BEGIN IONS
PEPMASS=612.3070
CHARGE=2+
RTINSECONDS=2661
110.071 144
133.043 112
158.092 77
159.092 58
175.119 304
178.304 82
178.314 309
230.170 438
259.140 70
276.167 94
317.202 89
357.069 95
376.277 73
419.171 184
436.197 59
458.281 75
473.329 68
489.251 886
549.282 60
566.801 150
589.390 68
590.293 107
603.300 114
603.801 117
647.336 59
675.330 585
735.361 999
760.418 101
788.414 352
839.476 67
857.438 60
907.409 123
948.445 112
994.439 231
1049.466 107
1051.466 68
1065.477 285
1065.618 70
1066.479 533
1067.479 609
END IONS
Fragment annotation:
735.361: y5
489.251: b3
675.330: b4
230.170: cleaved tag
788.414: b5
175.119: y1
419.171: y3-17
907.409: y7
603.801: precursor-18^2+ 13C
603.300: precursor-18^2+
133.043: Imm-C(cam)
948.445: b6
760.418: a5
276.167: y2
317.202: b1
158.092: y1-17
259.140: y2-17
549.282: y4
436.197: y3
647.336: a4
159.092: Imm-W
Top candidate: [+229.1629]-SGDWIC[+57.0215]TR
Certainty: 99%
Mods: a TMT 6/10/11-plex tag on the N-terminus and carbamidomethylation on C6
Elemental formula: C49[13C]4H83N14[15N]O16S
Precursor error: +2.2 ppm
Share of listed intensity explained: 61%
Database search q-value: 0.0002
Precursor neutral mass: 1222.599 Da
Order not shown by the fragments: G2-D3

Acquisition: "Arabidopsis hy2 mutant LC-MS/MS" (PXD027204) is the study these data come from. Organism: Arabidopsis thaliana. Sample conditions: strain: Col-4; material: seedlings; genotype: wild type; medium: half-strength Murashige and Skoog, 1% sucrose, agar; fraction: 5. Digestion: trypsin. Precursors were fragmented using HCD; instrument: Orbitrap Fusion Lumos.